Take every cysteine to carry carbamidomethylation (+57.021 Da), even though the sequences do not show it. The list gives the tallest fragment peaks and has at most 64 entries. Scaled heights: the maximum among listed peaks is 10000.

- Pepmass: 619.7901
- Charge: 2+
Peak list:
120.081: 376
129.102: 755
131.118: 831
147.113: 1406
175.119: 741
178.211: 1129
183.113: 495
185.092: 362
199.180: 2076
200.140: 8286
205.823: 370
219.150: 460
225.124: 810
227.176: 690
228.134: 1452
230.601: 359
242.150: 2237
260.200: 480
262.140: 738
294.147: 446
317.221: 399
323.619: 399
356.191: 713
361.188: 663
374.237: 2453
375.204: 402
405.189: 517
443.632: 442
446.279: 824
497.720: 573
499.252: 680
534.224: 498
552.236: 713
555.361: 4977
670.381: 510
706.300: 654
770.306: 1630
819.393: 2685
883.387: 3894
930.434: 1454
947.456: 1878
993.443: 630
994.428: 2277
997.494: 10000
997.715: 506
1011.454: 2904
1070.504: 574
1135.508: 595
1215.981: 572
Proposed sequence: NLQLW(+31.99)EEM(+15.99)K
P(correct): 90%
Not ruled out: n/a
PTMs: dioxidation on W5 and oxidation on M8
Error: +0.6 ppm
Intensity explained: 42%
Bond coverage: 6 of 8
Observed mass: 1237.566 Da
Order not shown by the fragments: N1-L2
Peak annotations:
ion	m/z
a2	200.140
y6	883.387
y7	1011.454
y6-CH4SO	819.393
y7-NH3	994.428
y5	770.306
b2	228.134
y1	147.113
y1-H2O	129.102
y4	552.236
b3	356.191
y5-CH4SO	706.300
y7-H2O	993.443
y7-NH3++	497.720
y4-H2O	534.224
y2	294.147

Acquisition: The study's record names Spodoptera frugiperda and Trichoplusia ni. Conditions of this sample: strain: High Five; material: cells; extract: tryptic peptides, high pH reversed-phase prefractionated; method: MaxQuant Andromeda peak list, HCD FTMS. Enzyme used for proteolysis: trypsin. Charge deconvolution was applied to those fragments whose charge was readable.